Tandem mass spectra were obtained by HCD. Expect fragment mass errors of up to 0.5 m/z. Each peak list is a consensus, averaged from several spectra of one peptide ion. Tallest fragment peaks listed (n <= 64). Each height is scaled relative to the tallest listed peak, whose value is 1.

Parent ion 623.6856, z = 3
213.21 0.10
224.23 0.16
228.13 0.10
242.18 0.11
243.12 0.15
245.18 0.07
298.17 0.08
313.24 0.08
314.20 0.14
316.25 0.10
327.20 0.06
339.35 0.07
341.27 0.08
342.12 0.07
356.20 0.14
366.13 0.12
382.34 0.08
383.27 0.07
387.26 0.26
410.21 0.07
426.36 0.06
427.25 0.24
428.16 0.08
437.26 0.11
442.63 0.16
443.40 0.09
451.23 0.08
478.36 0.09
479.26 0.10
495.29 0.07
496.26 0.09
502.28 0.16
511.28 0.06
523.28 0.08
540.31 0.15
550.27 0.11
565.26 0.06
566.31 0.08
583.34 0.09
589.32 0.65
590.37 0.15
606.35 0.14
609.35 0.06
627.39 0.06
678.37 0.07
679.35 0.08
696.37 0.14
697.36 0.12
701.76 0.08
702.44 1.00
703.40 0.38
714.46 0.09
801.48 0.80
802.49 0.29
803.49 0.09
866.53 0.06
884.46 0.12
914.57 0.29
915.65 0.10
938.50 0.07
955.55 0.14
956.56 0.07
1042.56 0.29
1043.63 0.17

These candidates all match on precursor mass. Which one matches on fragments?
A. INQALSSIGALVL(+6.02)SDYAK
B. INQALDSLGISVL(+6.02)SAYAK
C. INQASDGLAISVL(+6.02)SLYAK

Choice A (INQALSSIGALVL(+6.02)SDYAK).

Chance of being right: 0.99
Identified fragments: 228.13 b2 | 356.20 b3 | 410.21 b4-NH3 | 427.25 b4 | 428.16 b4 M+1 | 442.63 b9++ | 478.36 b10++ | 479.26 y4-NH3 | 496.26 y4 | 523.28 b5-NH3 | 540.31 b5 | 565.26 y5-H2O | 566.31 y5-NH3 | 583.34 y5 | 609.35 b6-H2O | 627.39 b6 | 696.37 b7-H2O | 702.44 y6 | 703.40 y6 M+1 | 714.46 b7 | 801.48 y7 | 802.49 y7 M+1 | 866.53 b9-H2O | 884.46 b9 | 914.57 y8 | 915.65 y8 M+1 | 938.50 b10-NH3 | 955.55 b10 | 956.56 b10 M+1 | 1042.56 y10 | 1043.63 y10 M+1